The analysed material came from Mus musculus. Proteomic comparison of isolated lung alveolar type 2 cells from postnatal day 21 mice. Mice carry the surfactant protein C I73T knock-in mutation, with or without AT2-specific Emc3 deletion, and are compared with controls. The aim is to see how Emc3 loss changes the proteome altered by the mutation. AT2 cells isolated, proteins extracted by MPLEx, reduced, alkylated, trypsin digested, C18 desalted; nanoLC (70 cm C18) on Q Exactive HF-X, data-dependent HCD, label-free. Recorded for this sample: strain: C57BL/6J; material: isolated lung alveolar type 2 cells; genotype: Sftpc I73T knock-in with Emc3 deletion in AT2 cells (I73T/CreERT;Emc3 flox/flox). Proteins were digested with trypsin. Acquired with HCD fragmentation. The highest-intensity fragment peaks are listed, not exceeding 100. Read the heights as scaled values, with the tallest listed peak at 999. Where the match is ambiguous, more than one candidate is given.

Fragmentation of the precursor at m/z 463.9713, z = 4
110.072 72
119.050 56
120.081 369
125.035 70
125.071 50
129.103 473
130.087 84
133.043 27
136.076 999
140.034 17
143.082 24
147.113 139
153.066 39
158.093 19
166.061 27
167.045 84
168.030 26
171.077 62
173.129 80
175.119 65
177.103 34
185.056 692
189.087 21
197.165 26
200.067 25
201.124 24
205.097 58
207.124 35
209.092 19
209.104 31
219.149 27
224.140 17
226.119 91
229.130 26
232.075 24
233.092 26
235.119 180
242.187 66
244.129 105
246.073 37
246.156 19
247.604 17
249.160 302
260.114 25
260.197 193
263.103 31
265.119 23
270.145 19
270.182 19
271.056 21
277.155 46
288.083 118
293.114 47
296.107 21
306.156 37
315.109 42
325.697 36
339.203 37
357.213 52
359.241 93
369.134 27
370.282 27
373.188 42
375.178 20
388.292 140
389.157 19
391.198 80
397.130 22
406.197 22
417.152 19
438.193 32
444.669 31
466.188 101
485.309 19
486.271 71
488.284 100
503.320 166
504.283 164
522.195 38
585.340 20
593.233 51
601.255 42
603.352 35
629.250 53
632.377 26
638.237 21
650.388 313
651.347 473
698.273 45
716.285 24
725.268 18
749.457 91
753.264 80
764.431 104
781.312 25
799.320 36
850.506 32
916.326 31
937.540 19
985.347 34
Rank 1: (+57.02)-DDPHAC(+57.02)YSTVFDKLK, possible; alternatively DD(+57.02)PHAC(+57.02)YSTVFDKLK, unlikely; alternatively D(+57.02)DPHAC(+57.02)YSTVFDKLK, unlikely
Same sequence; the site is what is uncertain.
What each peak is (top candidate):
ion	m/z
y1	147.113
y2	260.197
y3	388.292
y4	503.320
y5	650.388
y5 2+	325.697
y6	749.457
y7	850.506
y8	937.540
b2	288.083
b4	522.195
b5	593.233
b6	753.264
b7	916.326
y1-H2O	129.103
y1-NH3	130.087
y2-H2O	242.187
y3-H2O	370.282
y4-H2O	485.309
y5-H2O	632.377
b8-H2O	985.347
a6	725.268
int. PHA	306.156
int. DKL	357.213
int. HAC(+57.02)	369.134
int. FDK	391.198
int. PHAC(+57.02)	466.188
int. FDKL	504.283
int. PHAC(+57.02)Y	629.250
int. PHAC(+57.02)YS	716.285
imm H	110.072
imm F	120.081
imm C(cam)	133.043
imm Y	136.076